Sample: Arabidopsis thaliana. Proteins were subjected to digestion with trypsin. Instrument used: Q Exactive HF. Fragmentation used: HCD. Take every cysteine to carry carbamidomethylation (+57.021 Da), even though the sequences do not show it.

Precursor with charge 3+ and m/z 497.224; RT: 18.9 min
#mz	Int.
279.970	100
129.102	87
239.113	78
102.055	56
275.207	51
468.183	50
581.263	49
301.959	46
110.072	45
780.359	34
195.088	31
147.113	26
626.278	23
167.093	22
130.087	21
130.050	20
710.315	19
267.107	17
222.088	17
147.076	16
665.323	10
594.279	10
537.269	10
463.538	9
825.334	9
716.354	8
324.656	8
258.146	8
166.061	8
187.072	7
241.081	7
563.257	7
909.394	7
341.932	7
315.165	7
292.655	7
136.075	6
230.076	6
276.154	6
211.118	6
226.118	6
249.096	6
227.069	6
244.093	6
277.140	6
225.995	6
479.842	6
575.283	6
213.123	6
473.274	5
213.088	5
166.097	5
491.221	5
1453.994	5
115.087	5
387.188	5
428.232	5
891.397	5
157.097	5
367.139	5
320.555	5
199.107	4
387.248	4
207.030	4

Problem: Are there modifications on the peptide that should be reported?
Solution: Yes, namely oxidation on M10.

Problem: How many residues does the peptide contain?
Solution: It has 13 residues.

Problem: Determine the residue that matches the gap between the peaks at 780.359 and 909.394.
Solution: Between the peaks lies a gap of 129.035, matching glutamate (E), for which the residue mass is 129.043.

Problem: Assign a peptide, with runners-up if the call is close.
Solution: THGGDLEDQM(ox)DKK
Match confidence: 0.99
Alternative assignments: none found

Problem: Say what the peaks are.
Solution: {"y1-H2O": 129.102, "b2": 239.113, "E immonium": 102.055, "y2": 275.207, "b5": 468.183, "b6": 581.263, "H immonium": 110.072, "y6": 780.359, "HG internal": 195.088, "y1": 147.113, "y11^2": 626.278, "HG-CO internal": 167.093, "y1-NH3": 130.087, "b7": 710.315, "y5": 665.323, "y11-CH4SO^2": 594.279, "y4": 537.269, "y12^3": 463.538, "b8": 825.334, "y6-CH4SO": 716.354, "y5-NH3^2": 324.656, "b6-H2O": 563.257, "y7": 909.394, "GGD internal": 230.076, "a2": 211.118, "DQ internal": 244.093, "y4-CH4SO": 473.274, "parent-H2O^3": 491.221}